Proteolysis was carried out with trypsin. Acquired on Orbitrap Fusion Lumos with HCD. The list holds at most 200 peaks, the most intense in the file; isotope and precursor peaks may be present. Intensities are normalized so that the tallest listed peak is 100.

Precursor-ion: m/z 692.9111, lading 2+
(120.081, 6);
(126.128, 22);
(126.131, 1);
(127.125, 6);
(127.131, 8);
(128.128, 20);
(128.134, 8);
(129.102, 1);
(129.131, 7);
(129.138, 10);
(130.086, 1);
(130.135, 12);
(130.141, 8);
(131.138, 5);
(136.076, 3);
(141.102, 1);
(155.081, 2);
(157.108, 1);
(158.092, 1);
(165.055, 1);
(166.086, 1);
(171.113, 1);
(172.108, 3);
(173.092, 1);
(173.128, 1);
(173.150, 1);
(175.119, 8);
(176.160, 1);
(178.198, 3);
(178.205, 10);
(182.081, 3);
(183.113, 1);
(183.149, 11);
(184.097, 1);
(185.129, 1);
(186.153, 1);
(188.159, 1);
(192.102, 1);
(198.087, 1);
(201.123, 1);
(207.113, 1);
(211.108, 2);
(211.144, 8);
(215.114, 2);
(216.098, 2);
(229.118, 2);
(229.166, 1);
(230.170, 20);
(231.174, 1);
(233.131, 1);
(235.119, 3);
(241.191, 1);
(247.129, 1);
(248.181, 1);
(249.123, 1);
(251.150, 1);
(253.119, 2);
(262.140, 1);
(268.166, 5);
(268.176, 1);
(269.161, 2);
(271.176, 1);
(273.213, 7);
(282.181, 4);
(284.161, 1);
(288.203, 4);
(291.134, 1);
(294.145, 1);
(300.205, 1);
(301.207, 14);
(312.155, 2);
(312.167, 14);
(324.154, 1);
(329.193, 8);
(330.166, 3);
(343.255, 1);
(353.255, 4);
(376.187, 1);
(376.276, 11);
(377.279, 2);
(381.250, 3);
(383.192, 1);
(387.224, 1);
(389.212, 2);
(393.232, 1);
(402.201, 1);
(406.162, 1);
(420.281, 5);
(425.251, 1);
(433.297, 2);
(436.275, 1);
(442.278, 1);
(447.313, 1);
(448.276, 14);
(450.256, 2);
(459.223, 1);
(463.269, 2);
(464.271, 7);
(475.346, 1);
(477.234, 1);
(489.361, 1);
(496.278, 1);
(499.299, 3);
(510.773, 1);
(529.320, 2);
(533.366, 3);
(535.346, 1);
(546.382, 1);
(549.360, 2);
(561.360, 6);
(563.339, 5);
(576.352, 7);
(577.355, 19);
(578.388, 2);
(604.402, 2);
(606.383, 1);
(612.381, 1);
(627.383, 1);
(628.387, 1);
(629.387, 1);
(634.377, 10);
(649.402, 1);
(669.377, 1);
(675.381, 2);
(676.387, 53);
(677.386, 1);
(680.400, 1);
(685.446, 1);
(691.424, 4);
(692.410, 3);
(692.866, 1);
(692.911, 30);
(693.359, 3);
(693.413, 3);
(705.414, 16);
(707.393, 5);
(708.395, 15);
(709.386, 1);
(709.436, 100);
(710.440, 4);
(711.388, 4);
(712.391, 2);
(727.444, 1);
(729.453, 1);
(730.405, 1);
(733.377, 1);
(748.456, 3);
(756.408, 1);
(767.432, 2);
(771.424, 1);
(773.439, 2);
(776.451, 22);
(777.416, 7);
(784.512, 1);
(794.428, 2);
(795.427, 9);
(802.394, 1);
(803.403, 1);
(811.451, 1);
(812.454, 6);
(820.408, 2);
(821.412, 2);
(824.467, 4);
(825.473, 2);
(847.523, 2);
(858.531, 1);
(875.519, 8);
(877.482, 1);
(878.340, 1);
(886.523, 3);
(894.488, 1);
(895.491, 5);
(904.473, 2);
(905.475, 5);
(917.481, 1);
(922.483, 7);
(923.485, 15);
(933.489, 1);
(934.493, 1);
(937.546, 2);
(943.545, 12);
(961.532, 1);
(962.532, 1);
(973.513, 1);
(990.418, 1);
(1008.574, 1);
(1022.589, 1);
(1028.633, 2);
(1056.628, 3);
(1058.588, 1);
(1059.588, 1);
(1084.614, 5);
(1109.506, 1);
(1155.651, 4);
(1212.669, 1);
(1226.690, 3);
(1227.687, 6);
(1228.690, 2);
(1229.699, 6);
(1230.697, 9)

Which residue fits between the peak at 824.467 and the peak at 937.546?
The spacing comes out at 113.079. That corresponds to leucine or isoleucine (L/I), residue mass 113.084.

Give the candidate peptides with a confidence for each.
[TMT6plex]-AFIDPLGLPGR, probability 99%

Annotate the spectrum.
y7: 709.44
b4: 676.39
precursor++: 692.91
reporter ion: 126.13
intact tag: 230.17
reporter ion: 128.13
b1: 301.21
b2: 448.28
y3-NH3: 312.17
b7: 943.55
reporter ion: 130.14
int. PL-CO: 183.15
reporter ion: 129.14
reporter ion: 127.13
y3: 329.19
int. PL: 211.14
reporter ion: 130.14
reporter ion: 128.13
y1: 175.12
a1: 273.21
reporter ion: 129.13
immonium F: 120.08
b3: 561.36
reporter ion: 127.13
reporter ion: 131.14
int. PLG: 268.17
y10: 1084.61
a2: 420.28
y7 iso1: 710.44
y8: 824.47
b6: 886.52
b8: 1056.63
a3: 533.37
y5: 499.30
precursor++ iso1: 693.41
int. PLGL: 381.25
b5: 773.44
a8: 1028.63
int. ID: 229.12
y8 iso1: 825.47
int. PG: 155.08
y9: 937.55
y2-NH3: 215.11
int. DPLG: 383.19
int. ID-CO: 201.12
y6: 612.38
y4: 442.28
int. FID: 376.19
int. LG: 171.11
a6: 858.53
reporter ion: 126.13
b4 iso1: 677.39
intact tag iso1: 231.17
y1-NH3: 158.09
y1-H2O: 157.11
y4-NH3: 425.25

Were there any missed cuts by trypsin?
Missed sites: 0.

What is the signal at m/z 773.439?
That peak, m/z 773.439, is b5: the first 5 residues (AFIDP), charge 1+.

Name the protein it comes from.
N-acetylated-alpha-linked acidic dipeptidase 2 (Naalad2, Q9CZR2), residues 664 to 674; it is shared, with other genes numbering 1.